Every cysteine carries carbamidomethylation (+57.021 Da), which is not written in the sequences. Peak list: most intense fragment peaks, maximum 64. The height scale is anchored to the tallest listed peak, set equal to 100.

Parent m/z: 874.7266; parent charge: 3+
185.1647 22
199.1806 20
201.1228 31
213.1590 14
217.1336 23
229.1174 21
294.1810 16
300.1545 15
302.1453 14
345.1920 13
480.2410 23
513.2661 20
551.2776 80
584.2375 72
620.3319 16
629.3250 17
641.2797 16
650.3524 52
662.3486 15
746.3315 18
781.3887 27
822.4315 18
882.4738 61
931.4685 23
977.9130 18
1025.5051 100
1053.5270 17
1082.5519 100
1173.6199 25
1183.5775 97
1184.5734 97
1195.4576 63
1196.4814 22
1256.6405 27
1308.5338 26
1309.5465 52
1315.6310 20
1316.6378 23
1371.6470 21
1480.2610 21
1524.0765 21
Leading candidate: FGEFCHGCSLLMTGPFMVAGEFK
Confidence: probable, 90%
Not ruled out: nothing close
Chemical formula: C118H172N28O32S4
Calculated mass: 2621.1575 Da
Mass error: +0.2 ppm
Organism: Homo sapiens
Precursor neutral mass: 2621.158 Da
Order not fixed by the main ion series: F1-L10, P15-F16, G20-E21, F22-K23
Matched peaks:
- internal SL, 201.12
- y2, 294.18
- y4, 480.24
- y9 2+, 513.27
- y5, 551.28
- y6, 650.35
- y7, 781.39
- b17-H2O 2+, 977.91
- y9, 1025.51
- y10, 1082.55
- y11, 1183.58
- y11 M+1, 1184.57
- b10, 1195.46
- b11, 1308.53

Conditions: Species sampled: Homo sapiens. Sample details: strain: LoVo. The peptides come from proteins digested with trypsin. Fragmented by HCD.